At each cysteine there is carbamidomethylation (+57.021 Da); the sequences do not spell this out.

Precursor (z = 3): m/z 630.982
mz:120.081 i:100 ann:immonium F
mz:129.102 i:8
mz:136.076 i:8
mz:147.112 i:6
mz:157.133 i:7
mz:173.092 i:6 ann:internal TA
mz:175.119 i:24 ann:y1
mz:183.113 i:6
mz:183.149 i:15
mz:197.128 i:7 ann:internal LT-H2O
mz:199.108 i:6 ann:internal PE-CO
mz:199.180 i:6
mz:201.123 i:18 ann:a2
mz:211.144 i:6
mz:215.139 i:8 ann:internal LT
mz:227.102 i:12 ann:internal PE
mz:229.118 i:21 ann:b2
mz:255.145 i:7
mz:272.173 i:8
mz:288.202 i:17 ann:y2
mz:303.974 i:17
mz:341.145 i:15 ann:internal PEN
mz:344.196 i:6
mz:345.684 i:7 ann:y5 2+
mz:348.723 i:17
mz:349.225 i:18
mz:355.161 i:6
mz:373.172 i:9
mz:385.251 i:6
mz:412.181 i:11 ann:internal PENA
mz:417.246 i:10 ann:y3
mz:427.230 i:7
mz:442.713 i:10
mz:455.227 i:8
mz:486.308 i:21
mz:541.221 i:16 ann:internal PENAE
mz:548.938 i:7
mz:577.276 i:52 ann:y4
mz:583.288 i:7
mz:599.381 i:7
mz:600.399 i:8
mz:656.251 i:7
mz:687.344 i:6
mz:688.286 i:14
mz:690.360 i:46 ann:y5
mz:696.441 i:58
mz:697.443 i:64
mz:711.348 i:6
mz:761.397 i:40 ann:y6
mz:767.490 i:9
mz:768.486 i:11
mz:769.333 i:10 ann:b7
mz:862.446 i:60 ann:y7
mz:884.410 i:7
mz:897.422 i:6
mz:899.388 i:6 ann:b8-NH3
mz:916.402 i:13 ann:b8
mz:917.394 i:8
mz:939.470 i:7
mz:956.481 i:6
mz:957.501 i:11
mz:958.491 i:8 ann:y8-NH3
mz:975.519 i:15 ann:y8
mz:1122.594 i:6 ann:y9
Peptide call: IDPENAEFLTALCELR
Conf.: 99%
PTMs: only the fixed ones; Chemical formula: C82H131N21O28S; Calculated monoisotopic mass: 1889.9193 Da; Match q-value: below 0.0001; From protein: Interferon-induced protein with tetratricopeptide repeats 5 (IFIT5, Q13325); Position in protein: 464-479; Residues whose order the peaks leave open: I1-D2, P3-E7

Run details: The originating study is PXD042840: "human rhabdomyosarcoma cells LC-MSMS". Sample: Homo sapiens. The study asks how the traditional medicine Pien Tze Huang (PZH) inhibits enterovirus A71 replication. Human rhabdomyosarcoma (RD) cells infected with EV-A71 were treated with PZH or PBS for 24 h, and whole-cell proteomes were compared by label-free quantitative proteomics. The sample: strain: RD cell line; EV-A71 strain H; material: cells; medium: DMEM with 2% FBS; treatment: EV-A71 infection + Pien Tze Huang; dose: 20 µg/mL Pien Tze Huang; MOI 0.01; time: 24 h. Digest: trypsin. Fragmentation: HCD; instrument: Q Exactive HF.